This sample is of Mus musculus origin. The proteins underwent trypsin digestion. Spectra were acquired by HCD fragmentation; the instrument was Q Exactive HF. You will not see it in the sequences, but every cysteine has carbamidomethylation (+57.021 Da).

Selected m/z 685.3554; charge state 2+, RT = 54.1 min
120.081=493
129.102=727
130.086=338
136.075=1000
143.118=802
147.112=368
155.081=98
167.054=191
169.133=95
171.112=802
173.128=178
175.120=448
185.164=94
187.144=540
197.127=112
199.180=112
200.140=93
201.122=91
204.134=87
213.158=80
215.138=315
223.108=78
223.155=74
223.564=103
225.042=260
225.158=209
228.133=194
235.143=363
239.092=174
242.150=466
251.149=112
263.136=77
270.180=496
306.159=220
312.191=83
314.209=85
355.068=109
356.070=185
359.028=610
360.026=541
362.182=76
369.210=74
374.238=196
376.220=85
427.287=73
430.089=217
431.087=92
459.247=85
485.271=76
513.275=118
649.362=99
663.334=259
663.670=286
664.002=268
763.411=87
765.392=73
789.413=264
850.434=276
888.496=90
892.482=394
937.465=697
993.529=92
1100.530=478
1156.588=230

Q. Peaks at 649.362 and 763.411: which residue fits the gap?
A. Measured gap 114.049 versus residue mass 114.043: a match to asparagine (N).

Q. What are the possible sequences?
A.
1. GLVYSSNFQNLK (prob. 0.99)

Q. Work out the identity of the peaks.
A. 120.081 [F immonium], 129.102 [y1-H2O], 130.086 [y1-NH3], 136.075 [Y immonium], 143.118 [a2], 147.112 [y1], 171.112 [b2], 270.180 [b3], 374.238 [y3], 376.220 [internal LVY], 485.271 [y4-NH3], 649.362 [y5], 763.411 [y6], 850.434 [y7], 937.465 [y8], 1100.530 [y9]

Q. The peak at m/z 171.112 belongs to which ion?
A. The peak at m/z 171.112 comes from b2, that is, the first 2 residues (GL), charge 1+.

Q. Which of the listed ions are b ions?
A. b2 and b3.

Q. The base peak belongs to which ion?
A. m/z 136.075 is identified as Y immonium, representing the immonium ion of tyrosine.